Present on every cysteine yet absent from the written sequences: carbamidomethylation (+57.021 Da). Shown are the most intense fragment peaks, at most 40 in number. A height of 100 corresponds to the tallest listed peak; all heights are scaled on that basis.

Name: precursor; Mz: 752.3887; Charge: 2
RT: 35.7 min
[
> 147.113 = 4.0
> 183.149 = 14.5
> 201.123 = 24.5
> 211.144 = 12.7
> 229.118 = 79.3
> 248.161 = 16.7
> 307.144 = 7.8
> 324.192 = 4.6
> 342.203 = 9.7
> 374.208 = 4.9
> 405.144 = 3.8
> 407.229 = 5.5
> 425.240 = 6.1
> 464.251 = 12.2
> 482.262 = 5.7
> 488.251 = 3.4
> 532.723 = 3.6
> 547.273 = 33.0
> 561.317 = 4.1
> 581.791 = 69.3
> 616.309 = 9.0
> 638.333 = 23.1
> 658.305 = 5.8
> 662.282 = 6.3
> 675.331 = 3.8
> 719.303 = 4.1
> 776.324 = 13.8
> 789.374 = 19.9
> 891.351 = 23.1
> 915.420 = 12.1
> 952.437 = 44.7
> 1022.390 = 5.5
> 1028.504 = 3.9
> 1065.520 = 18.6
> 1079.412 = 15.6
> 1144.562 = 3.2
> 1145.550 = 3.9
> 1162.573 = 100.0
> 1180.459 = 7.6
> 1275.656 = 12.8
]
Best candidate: VELPLYNQPSDTK (99%)
Mods: none; Error: +0.8 ppm; Intensity explained: 79%; Bonds covered: 9 of 12; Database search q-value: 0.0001; Order not shown by the fragments: V1-E2, P9-D11
Annotation: 147.113 y1, 248.161 y2, 547.273 y5, 675.331 y6, 789.374 y7, 952.437 y8, 1065.520 y9, 1162.573 y10, 581.791 y10++, 1275.656 y11, 638.333 y11++, 229.118 b2, 342.203 b3, 658.305 y6-NH3, 1144.562 y10-H2O, 1145.550 y10-NH3, 324.192 b3-H2O, 201.123 a2, 183.149 internal LP-CO, 211.144 internal LP, 374.208 internal PLY, 488.251 internal PLYN, 616.309 internal PLYNQ

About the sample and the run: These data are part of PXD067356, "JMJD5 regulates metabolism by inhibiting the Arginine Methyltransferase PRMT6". The study covers Homo sapiens and Mus musculus. PAC digest on HILIC beads (KingFisher) with trypsin; nanoLC on 25 cm Aurora C18 column, 70 min gradient; Orbitrap Fusion Lumos, DIA mode (45 windows). Experimental condition: genotype: JMJD5 wild type. Peptides were generated by digestion with trypsin. Setup: Orbitrap Fusion Lumos, HCD.